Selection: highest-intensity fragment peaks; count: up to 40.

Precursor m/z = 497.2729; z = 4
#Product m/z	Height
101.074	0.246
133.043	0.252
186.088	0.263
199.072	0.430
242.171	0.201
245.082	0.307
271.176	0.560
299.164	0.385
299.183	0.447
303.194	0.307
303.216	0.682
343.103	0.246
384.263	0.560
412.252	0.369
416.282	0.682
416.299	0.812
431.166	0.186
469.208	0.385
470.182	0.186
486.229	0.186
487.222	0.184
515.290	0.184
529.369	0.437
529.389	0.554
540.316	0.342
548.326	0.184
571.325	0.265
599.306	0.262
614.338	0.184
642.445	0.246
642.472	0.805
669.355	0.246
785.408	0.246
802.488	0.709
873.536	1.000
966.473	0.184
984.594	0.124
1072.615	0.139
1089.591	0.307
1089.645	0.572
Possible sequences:
1. AGGILQEDISEAC(cam)LILGVK: almost certain, 99%
Mods: carbamidomethylation on C13; Mass error: +6.1 ppm; Share of listed intensity explained: 38%; Protein match: Alpha-aminoadipic semialdehyde synthase, mitochondrial (AASS, Q9UDR5); Neutral mass: 1985.062 Da
What each peak is: 133.043 imm(C(cam)); 186.088 b3; 384.263 a5; 412.252 b5; 416.282 y4; 529.369 y5; 540.316 b6; 642.445 y6; 669.355 b7; 802.488 y7; 873.536 y8; 966.473 b10-H2O; 1089.591 y10

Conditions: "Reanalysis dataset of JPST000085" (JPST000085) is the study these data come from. Sampled organism(s): Homo sapiens. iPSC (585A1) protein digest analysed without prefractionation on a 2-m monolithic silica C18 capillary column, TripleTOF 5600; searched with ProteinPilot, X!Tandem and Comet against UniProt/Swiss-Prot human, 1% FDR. Recorded for this sample: strain: 585A1 induced pluripotent stem cell line; material: cells. The digesting enzyme was trypsin. Which instrument? TripleTOF 5600.